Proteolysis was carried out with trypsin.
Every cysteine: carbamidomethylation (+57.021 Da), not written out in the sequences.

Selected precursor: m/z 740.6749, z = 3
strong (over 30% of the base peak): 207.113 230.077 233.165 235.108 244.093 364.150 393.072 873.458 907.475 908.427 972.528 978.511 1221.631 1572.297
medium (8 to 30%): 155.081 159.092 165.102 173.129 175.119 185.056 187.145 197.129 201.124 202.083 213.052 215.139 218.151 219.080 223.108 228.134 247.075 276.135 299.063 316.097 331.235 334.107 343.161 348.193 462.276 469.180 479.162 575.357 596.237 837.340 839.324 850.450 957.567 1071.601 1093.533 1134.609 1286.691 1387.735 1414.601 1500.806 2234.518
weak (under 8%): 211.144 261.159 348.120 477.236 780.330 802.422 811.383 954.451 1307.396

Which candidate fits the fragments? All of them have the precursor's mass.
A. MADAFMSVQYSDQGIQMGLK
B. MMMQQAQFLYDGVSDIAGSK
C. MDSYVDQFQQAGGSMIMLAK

The answer is C, MDSYVDQFQQAGGSMIMLAK. b and y ion matches: 0 for A, 0 for B and 11 for C.

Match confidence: 99%
Annotated peaks: 218.151 = y2, 331.235 = y3, 462.276 = y4, 575.357 = y5, 850.450 = y8, 907.475 = y9, 978.511 = y10, 247.075 = b2, 334.107 = b3, 596.237 = b5, 839.324 = b7, 201.124 = y2-NH3, 316.097 = b3-H2O, 479.162 = b4-H2O, 219.080 = a2, 202.083 = int(GGS), 343.161 = int(VDQ)